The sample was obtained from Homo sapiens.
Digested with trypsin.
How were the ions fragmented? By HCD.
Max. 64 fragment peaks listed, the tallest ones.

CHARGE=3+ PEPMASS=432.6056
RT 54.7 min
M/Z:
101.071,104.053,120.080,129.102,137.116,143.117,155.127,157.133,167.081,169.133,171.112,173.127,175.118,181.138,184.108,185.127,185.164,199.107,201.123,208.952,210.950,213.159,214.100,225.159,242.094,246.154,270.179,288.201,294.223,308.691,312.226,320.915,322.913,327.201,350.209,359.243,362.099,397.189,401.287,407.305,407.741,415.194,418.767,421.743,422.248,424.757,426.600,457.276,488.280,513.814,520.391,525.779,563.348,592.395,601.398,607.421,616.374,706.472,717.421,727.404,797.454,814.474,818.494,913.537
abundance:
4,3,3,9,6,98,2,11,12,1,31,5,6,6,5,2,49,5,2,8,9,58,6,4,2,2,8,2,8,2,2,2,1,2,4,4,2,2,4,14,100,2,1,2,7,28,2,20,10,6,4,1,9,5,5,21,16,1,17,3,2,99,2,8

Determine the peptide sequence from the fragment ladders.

Neutral mass 1294.795 Da (precursor m/z 432.6056, 3+).

y series read C-terminus first; origin at water plus a proton (19.018):
y1 175.118: +156.100 = R
y2 246.154: +71.036 = A
y3 359.243: +113.089 = L/I
y4 488.280: +129.037 = E
y5 616.374: +128.094 = K
y6 717.421: +101.047 = T
y7 814.474: +97.053 = P
y8 913.537: +99.063 = V
From the final y ion to the whole peptide (MH+): 382.27 = an unresolved gap

b ions read from the N-terminal end; the starting point is a proton (1.007):
b2 171.112: +170.105 = a gap consistent with A + V, or G + L/I
b3 270.179: +99.067 = V

b 270.179 plus y 913.537 differs from the neutral mass plus two protons by 113.09 = L/I

Result: [170.105]VLVPTKELAR, incomplete where a mass is shown. L stands for leucine or isoleucine, which have the same mass.

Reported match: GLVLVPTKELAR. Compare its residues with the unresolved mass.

Gap 170.105 -> GL (170.106)
Total: 1294.797 Da calculated, 1294.795 Da from the precursor.

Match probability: 0.99
Annotated peaks:
143.117  a2
157.133  internal LA-28
171.112  b2
175.118  y1
185.127  internal LA
185.164  internal LV-28
199.107  internal PT
213.159  internal LV
246.154  y2
270.179  b3
308.691  y5^2
312.226  internal VLV
327.201  internal PTK
350.209  y6-18^2
359.243  y3
407.741  y7^2
426.600  precursor-18^3
457.276  y8^2
488.280  y4
513.814  y9^2
563.348  y10^2
616.374  y5
717.421  y6
797.454  y7-17
814.474  y7
913.537  y8